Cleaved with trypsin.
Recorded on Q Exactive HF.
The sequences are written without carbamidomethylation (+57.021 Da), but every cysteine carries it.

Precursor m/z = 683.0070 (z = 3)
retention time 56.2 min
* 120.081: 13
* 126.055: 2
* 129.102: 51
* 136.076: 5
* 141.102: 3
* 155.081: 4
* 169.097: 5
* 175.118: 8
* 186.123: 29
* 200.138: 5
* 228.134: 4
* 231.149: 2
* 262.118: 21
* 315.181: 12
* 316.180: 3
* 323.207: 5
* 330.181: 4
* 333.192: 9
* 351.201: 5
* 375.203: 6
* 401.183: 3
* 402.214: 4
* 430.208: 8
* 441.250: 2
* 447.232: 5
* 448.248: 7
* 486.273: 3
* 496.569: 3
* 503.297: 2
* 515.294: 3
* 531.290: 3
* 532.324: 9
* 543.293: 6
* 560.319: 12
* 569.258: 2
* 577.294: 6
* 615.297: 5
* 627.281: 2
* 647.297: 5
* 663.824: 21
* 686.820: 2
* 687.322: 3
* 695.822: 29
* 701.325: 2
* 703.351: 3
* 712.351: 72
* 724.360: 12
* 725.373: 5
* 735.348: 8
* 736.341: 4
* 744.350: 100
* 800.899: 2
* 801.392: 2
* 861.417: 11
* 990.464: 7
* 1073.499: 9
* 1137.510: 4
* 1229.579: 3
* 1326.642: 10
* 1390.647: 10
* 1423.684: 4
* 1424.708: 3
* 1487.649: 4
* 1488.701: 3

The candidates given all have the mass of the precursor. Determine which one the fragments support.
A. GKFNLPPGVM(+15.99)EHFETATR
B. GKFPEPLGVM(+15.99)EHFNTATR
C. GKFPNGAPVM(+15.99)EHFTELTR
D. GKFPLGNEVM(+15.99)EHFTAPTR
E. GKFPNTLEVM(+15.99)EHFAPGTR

The answer is A. Tally of matched b and y ions: 17 for A, 5 for B, 3 for C, 3 for D and 3 for E.

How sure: firm
Marked peaks: 120.081 (imm F); 155.081 (internal PG); 169.097 (b2-NH3); 175.118 (y1); 186.123 (b2); 200.138 (internal NL-CO); 228.134 (internal NL); 262.118 (internal FN); 315.181 (b3-H2O); 330.181 (y3-NH3); 333.192 (b3); 351.201 (internal PPGV); 375.203 (internal FNL); 401.183 (internal PGVM(+15.99)); 430.208 (b4-NH3); 447.232 (b4); 448.248 (y4); 503.297 (internal KFNL); 532.324 (a5); 543.293 (b5-NH3); 560.319 (b5); 569.258 (y9²⁺); 577.294 (y5); 615.297 (y11-CH4SO²⁺); 627.281 (internal PPGVM(+15.99)E); 647.297 (y11²⁺); 663.824 (y12-CH4SO²⁺); 686.820 (y12-H2O²⁺); 687.322 (y12-H2O²⁺ 13C); 695.822 (y12²⁺); 712.351 (y13-CH4SO²⁺); 724.360 (y6); 735.348 (y13-H2O²⁺); 744.350 (y13²⁺); 800.899 (y14²⁺); 861.417 (y7); 990.464 (y8); 1073.499 (y9-CH4SO); 1137.510 (y9); 1326.642 (y12-CH4SO); 1390.647 (y12)